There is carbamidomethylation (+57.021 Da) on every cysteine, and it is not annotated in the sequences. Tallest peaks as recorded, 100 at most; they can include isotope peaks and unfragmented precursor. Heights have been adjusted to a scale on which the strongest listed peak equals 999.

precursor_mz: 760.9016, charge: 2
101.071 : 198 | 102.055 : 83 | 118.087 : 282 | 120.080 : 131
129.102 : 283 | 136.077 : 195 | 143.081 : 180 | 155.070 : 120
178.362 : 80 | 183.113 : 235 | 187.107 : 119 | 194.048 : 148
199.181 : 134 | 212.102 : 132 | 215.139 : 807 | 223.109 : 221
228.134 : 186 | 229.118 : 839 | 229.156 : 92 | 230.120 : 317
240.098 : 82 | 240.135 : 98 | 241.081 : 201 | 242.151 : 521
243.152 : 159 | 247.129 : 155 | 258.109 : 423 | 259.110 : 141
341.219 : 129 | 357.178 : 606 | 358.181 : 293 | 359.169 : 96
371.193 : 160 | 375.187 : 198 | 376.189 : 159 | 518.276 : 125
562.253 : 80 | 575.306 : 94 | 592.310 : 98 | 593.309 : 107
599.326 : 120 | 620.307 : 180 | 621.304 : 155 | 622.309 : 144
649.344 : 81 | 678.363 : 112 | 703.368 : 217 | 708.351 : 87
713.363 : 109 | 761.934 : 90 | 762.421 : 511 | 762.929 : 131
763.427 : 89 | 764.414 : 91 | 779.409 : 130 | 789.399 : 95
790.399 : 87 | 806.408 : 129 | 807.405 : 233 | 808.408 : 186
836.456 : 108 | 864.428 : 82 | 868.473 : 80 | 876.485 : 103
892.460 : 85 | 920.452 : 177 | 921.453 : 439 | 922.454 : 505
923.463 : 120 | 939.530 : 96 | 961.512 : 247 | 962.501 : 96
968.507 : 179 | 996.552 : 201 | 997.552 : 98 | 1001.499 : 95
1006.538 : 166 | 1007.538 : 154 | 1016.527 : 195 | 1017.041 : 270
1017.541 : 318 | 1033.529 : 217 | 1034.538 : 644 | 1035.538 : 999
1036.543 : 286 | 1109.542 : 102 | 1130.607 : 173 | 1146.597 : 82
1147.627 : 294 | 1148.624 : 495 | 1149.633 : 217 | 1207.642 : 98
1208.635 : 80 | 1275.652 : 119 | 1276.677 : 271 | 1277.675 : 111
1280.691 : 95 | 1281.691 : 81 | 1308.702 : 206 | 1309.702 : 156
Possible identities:
  AAEKGYSVGGLLQEV | 0.99
Monoisotopic mass: 1519.7882 Da
Precursor mass error: +0.3 ppm
Share of listed intensity explained: 21%
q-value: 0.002
Protein match: A-kinase anchor protein 4 (AKAP4, Q5JQC9)
Cleavage: one end was not made by the enzyme
Residues whose order the peaks leave open: E3-Y6, S7-V8
Annotation:
y1 +V 118.087
y2 +E 247.129
y3 +Q 375.187
b2 +AA 143.081
b6 620.307
b8 +SV 806.408
b10 +GG 920.452
b11 +L 1033.529
b12 +L 1146.597
y2-H2O 229.118
y3-H2O 357.178
a6 592.310
immonium Q 101.071
immonium E 102.055
immonium Y 136.077
y2-H2O iso1 230.120
y3-H2O iso1 358.181

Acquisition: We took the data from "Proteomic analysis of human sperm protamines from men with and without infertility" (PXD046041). The sample was prepared from Homo sapiens. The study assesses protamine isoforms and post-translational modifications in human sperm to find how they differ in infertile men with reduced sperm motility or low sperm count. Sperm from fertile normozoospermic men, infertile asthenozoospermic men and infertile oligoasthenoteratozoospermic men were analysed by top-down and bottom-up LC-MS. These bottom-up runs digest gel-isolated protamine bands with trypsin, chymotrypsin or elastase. Conditions of this sample: material: sperm; extract: acid-extracted protamines, gel bands of protamine 1 and 2. Proteins were proteolysed with trypsin. Instrument used: Orbitrap Fusion Lumos.